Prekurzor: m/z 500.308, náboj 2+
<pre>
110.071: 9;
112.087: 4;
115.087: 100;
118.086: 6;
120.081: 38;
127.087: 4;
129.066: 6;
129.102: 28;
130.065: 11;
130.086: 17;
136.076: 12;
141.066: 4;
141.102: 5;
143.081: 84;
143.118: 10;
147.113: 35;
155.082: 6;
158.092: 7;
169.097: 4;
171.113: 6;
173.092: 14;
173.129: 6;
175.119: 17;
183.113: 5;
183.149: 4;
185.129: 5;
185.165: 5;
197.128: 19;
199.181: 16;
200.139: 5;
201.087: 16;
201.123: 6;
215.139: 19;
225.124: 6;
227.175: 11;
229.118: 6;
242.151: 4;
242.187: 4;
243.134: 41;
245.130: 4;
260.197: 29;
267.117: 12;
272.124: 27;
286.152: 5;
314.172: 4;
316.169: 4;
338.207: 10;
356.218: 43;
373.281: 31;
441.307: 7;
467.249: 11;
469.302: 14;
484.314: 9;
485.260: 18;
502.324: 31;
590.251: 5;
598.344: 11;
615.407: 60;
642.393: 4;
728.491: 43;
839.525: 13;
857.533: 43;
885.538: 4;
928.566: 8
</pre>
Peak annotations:
mz,ion
147.113,y1
260.197,y2
373.281,y3
502.324,y4
615.407,y5
728.491,y6
857.533,y7
928.566,y8
143.081,b2
272.124,b3
129.102,y1-H2O
130.086,y1-NH3
242.187,y2-H2O
484.314,y4-H2O
839.525,y7-H2O
115.087,a2
173.092,int. AE-CO
199.181,int. IL-CO
201.087,int. AE
215.139,int. EI-CO
225.124,int. EI-H2O
227.175,int. IL
243.134,int. EI
314.172,int. AEI
338.207,int. EIL-H2O
356.218,int. EIL
469.302,int. ILEL
485.260,int. EILE
Call: AAEILELLK (99%)
Modifications: none; Elemental formula: C46H82N10O14; Cleavages seen: 8 of 8; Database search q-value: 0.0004; Organism: Dehalobacter restrictus

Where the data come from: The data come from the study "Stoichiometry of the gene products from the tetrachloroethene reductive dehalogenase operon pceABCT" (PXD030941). Sample species: Dehalobacter restrictus. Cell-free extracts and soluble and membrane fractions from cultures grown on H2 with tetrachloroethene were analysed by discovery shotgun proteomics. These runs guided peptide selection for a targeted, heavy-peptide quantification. Proteins were cut into peptides with trypsin. MS2 spectra: HCD, acquired on Orbitrap Exploris 480.